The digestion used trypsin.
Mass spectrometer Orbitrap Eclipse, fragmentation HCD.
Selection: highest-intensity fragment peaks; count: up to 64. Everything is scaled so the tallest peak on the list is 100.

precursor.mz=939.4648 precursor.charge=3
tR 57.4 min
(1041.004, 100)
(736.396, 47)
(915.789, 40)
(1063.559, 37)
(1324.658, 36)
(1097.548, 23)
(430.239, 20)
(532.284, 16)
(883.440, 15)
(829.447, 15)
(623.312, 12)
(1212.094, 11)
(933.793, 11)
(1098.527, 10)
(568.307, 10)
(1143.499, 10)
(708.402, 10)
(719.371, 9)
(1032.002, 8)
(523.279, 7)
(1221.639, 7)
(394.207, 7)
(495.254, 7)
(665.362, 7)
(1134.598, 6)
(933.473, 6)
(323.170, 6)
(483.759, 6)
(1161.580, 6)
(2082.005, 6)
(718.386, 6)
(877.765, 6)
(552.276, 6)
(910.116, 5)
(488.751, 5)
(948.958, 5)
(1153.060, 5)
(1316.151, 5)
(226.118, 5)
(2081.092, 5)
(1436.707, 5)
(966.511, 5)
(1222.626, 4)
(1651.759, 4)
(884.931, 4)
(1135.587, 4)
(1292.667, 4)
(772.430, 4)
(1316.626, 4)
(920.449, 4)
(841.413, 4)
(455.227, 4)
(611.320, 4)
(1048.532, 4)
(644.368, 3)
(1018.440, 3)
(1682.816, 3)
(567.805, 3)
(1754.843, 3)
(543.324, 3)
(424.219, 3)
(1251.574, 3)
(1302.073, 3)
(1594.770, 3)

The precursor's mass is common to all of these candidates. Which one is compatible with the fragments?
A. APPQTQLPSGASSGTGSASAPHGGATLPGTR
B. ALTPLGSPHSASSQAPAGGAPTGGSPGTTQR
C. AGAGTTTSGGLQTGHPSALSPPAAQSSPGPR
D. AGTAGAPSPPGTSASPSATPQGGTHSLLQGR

A, which is APPQTQLPSGASSGTGSASAPHGGATLPGTR.

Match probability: 99%
Fragment matches:
- 226.12: PQ internal
- 323.17: PPQ internal
- 394.21: b4
- 424.22: PPQT internal
- 430.24: y4
- 455.23: PQTQ internal
- 483.76: y10(2+)
- 495.25: b5
- 523.28: y11-H2O(2+)
- 532.28: y11(2+)
- 543.32: y5
- 552.28: PPQTQ internal
- 567.81: y12(2+)
- 568.31: PQTQL internal
- 611.32: y13(2+)
- 623.31: b6
- 644.37: y6
- 665.36: PPQTQL internal
- 708.40: a7
- 718.39: b7-H2O
- 719.37: b7-NH3
- 736.40: b7
- 772.43: y8
- 829.45: y9
- 841.41: y19(2+)
- 883.44: y29(3+)
- 884.93: y20(2+)
- 915.79: y30(3+)
- 920.45: y21(2+)
- 933.47: precursor-H2O(3+)
- 933.79: precursor-NH3(3+)
- 948.96: y22(2+)
- 966.51: y10
- 1032.00: y24-H2O(2+)
- 1041.00: y24(2+)
- 1048.53: b11
- 1063.56: y11
- 1097.55: y25(2+)
- 1134.60: y12
- 1135.59: b12
- 1153.06: y26-NH3(2+)
- 1161.58: y26(2+)
- 1212.09: y27(2+)
- 1221.64: y13
- 1292.67: y14
- 1316.15: y29-NH3(2+)
- 1324.66: y29(2+)
- 1436.71: y16
- 1594.77: y18
- 1682.82: b19